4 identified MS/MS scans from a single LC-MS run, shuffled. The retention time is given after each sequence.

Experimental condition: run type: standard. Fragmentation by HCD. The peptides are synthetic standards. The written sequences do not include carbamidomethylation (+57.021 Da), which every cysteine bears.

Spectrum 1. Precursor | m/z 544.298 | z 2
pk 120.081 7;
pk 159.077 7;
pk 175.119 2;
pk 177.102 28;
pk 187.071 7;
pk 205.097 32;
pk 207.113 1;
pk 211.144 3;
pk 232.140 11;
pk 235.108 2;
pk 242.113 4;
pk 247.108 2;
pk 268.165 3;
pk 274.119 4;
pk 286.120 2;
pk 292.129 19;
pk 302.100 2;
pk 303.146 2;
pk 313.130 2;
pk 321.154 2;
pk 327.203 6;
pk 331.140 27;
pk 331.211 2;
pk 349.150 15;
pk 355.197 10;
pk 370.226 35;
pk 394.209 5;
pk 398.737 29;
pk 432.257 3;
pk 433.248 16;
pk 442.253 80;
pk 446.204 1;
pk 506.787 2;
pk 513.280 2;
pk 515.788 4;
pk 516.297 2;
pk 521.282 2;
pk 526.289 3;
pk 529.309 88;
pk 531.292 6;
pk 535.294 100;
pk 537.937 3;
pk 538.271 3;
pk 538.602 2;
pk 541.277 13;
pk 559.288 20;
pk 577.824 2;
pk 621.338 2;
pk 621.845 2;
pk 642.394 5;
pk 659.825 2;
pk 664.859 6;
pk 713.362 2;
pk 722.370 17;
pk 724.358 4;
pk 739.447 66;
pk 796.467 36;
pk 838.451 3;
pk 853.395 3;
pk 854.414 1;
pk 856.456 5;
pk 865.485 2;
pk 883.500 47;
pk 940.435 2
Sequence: GFSGPLPTVGR - firm, 99%
Marked peaks:
120.081: imm(F)
175.119: y1+
177.102: a2+
205.097: b2+
207.113: int. FS-CO
211.144: int. PL
232.140: y2+
235.108: int. FS
242.113: int. SGP
268.165: int. GPL
274.119: b3-H2O+
292.129: b3+
321.154: a4+
331.140: b4-H2O+
331.211: y3+
349.150: b4+
355.197: int. SGPL
370.226: y7++
398.737: y8++
432.257: y4+
433.248: y9-H2O++
442.253: y9++
446.204: b5+
506.787: y10-H2O++
515.788: y10++
529.309: y5+
531.292: a6+
535.294: precursor-H2O++
541.277: b6-H2O+
559.288: b6+
642.394: y6+
739.447: y7+
796.467: y8+
838.451: b9-H2O+
856.456: b9+
865.485: y9-H2O+
883.500: y9+
Recorded at 35.9 min

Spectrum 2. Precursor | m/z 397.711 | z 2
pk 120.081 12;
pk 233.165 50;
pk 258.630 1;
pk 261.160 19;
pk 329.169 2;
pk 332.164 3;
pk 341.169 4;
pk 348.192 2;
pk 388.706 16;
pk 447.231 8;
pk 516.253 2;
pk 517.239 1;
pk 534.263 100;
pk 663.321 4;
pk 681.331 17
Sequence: LFSGQSR - good, 95%
Marked peaks:
120.081: imm(F)
233.165: a2+
258.630: y5-H2O++
261.160: b2+
332.164: y6-H2O++
341.169: y6++
348.192: b3+
388.706: precursor-H2O++
447.231: y4+
517.239: y5-NH3+
534.263: y5+
663.321: y6-H2O+
681.331: y6+
Recorded at 18.3 min

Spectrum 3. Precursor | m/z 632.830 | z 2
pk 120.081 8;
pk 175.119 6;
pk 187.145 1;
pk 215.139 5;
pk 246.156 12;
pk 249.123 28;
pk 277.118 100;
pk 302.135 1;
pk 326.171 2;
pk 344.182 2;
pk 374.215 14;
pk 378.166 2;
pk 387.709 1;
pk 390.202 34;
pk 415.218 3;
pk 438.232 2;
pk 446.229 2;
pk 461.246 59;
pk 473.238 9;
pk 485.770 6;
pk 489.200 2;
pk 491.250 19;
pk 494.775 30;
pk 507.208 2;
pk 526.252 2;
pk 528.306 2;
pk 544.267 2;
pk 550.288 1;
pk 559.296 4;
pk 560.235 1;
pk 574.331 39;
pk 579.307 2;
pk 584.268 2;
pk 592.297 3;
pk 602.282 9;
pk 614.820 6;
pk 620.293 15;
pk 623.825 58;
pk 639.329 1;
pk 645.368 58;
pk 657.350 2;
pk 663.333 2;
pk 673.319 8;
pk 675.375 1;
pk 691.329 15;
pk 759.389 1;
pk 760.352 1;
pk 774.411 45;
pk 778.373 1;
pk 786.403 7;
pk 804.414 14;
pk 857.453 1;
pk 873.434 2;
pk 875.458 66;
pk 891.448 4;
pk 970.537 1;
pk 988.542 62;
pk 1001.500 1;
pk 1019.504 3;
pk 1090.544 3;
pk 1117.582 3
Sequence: FELTEALSQAR - firm, 99%
Marked peaks:
120.081: imm(F)
175.119: y1+
187.145: int. LT-CO
215.139: int. LT
246.156: y2+
249.123: a2+
277.118: b2+
302.135: int. TEA
326.171: int. ELT-H2O
344.182: int. ELT
374.215: y3+
387.709: y7++
390.202: b3+
415.218: int. LTEA
438.232: y8++
461.246: y4+
473.238: b4-H2O+
485.770: y9-H2O++
491.250: b4+
494.775: y9++
550.288: y10-H2O++
559.296: y10++
574.331: y5+
592.297: a5+
602.282: b5-H2O+
620.293: b5+
623.825: precursor-H2O++
645.368: y6+
663.333: a6+
673.319: b6-H2O+
691.329: b6+
774.411: y7+
786.403: b7-H2O+
804.414: b7+
857.453: y8-H2O+
873.434: b8-H2O+
875.458: y8+
891.448: b8+
970.537: y9-H2O+
988.542: y9+
1001.500: b9-H2O+
1019.504: b9+
1090.544: b10+
1117.582: y10+
Recorded at 41.5 min

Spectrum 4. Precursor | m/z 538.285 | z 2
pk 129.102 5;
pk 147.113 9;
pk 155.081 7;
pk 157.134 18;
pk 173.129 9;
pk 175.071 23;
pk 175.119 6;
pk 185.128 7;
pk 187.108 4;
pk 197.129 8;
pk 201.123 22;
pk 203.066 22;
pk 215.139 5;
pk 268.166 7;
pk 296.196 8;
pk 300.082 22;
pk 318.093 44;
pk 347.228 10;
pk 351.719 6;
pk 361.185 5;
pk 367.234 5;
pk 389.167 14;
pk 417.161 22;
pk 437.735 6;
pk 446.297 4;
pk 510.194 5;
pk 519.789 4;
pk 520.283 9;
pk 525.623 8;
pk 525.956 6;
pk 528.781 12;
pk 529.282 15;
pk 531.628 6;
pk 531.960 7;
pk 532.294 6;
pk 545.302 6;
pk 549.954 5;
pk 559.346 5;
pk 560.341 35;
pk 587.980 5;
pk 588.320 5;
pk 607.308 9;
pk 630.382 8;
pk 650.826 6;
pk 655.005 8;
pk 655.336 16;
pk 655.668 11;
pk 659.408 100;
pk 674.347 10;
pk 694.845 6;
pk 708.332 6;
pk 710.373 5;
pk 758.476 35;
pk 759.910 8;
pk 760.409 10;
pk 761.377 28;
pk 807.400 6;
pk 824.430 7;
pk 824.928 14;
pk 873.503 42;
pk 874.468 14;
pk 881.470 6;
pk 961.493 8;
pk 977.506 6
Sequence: DSDVVNVSLK - firm, 99%
Marked peaks:
129.102: y1-H2O+
147.113: y1+
173.129: int. SL-CO
175.071: a2+
187.108: int. VS
201.123: int. SL
203.066: b2+
300.082: b3-H2O+
318.093: b3+
347.228: y3+
389.167: a4+
417.161: b4+
446.297: y4+
529.282: precursor-H2O++
560.341: y5+
659.408: y6+
758.476: y7+
873.503: y8+
Recorded at 32.4 min